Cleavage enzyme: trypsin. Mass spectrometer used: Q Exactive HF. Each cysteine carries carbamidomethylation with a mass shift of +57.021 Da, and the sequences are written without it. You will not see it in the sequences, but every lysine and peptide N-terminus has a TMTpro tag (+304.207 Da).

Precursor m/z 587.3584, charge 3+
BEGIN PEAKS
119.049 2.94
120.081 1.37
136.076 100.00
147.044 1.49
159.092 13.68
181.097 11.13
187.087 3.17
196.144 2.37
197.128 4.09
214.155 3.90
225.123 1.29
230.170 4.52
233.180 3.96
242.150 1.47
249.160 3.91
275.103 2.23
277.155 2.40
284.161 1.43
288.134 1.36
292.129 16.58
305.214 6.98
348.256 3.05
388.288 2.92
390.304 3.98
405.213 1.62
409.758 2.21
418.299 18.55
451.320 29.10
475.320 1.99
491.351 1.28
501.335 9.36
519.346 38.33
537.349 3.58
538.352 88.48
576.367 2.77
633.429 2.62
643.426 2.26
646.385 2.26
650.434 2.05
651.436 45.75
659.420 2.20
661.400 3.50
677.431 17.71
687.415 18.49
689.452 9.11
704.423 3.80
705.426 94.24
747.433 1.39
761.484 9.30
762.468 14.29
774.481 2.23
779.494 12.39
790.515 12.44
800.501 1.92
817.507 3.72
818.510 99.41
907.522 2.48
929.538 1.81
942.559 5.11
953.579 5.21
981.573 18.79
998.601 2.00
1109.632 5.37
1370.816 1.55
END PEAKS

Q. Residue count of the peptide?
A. A total of 9 residues.

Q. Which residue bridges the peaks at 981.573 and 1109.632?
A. gap=128.059; residue=glutamine (Q); residue mass=128.059

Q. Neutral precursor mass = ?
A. Applying (m/z − 1.00728) × 3 yields 1759.053 Da.

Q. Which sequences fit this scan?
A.
* LTWLYQLSK 99%

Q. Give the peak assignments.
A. [(136.076, "imm. Y"), (159.092, "imm. W"), (214.155, "internal-QL-CO"), (242.150, "internal-QL"), (249.160, "internal-LY-CO"), (277.155, "internal-LY"), (288.134, "internal-TW"), (292.129, "internal-YQ"), (305.214, "tag ion"), (390.304, "a1"), (405.213, "internal-LYQ"), (418.299, "b1"), (451.320, "y1"), (491.351, "a2"), (501.335, "b2-H2O"), (519.346, "b2"), (538.352, "y2"), (633.429, "y3-H2O"), (651.436, "y3"), (677.431, "a3"), (687.415, "b3-H2O"), (705.426, "b3"), (761.484, "y4-H2O"), (762.468, "y4-NH3"), (779.494, "y4"), (790.515, "a4"), (800.501, "b4-H2O"), (818.510, "b4"), (942.559, "y5"), (953.579, "a5"), (981.573, "b5"), (1109.632, "b6")]

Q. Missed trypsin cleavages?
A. No site was missed.

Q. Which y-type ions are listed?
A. y1, y2, y3, y4 and y5.

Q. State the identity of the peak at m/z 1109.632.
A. m/z 1109.632 corresponds to b6, i.e. the first 6 residues (LTWLYQ), charge 1+.